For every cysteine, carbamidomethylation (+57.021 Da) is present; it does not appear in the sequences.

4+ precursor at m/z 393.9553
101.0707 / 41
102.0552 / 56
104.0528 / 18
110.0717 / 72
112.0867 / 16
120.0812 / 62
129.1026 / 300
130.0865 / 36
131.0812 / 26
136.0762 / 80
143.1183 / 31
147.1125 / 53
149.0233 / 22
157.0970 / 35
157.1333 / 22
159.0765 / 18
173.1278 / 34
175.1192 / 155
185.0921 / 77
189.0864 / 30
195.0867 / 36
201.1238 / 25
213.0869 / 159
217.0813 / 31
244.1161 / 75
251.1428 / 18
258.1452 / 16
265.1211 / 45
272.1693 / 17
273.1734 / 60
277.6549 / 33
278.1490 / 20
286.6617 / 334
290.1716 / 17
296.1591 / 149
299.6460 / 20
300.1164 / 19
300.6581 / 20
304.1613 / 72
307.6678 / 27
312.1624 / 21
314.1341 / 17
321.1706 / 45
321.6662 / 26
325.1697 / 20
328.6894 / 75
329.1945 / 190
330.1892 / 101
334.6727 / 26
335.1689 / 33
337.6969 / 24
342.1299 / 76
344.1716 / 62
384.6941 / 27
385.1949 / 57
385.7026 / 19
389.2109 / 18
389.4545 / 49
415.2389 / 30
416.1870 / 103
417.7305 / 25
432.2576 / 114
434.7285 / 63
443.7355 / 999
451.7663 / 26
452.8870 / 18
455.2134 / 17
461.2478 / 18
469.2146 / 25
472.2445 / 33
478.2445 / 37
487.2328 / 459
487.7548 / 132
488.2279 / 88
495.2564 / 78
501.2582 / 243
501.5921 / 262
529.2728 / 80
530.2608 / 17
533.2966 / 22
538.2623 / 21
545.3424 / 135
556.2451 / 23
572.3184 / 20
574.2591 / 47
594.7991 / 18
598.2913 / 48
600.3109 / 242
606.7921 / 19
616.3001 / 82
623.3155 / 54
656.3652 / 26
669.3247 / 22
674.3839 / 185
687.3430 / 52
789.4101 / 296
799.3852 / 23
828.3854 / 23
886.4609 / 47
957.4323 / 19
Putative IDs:
1) ASRGDLSPDELKER, almost certain, 99%
Calculated monoisotopic mass: 1571.7903 Da | Precursor error: +1.1 ppm | Explained intensity: 57% | Bond coverage: 11 of 13 | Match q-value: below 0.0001 | Measured neutral mass: 1571.792 Da | Residues the ladder does not order: R3-D5
Identified fragments: 443.74 y7²⁺, 789.41 y6, 501.59 y13³⁺+i, 501.26 y13³⁺, 600.31 b6, 674.38 y5, 213.09 int PD, 175.12 y1, 296.16 y7³⁺, 545.34 y4, 432.26 y3, 416.19 int SRGD, 185.09 int SP, 342.13 int PDE, 328.69 y5-H2O²⁺, 244.12 b5²⁺, 304.16 y2, 434.73 y7-H2O²⁺, 344.17 b7²⁺, 273.17 y4²⁺, 102.06 E immonium, 687.34 b7, 389.45 parent-H2O⁴⁺, 886.46 y7, 478.24 y8-H2O²⁺, 157.10 int SP-CO, 173.13 int LS-CO, 472.24 y12³⁺, 335.17 b7-H2O²⁺, 131.08 a2, 656.37 y5-H2O, 201.12 int LS, 469.21 b5-H2O, 337.70 y5²⁺, 669.32 b7-H2O, 325.17 y8³⁺, 572.32 a6, 300.66 b6²⁺, 300.12 int SPD, 159.08 b2, 455.21 int PDEL, 112.09 R-NH3 immonium, 258.15 int KE

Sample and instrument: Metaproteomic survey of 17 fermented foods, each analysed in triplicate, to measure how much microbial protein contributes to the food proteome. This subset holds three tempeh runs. Sample conditions: material: tempeh; extract: SDS lysate, S-Trap tryptic peptides. The protease here was trypsin. Recorded with HCD fragmentation (instrument: Orbitrap Exploris 480).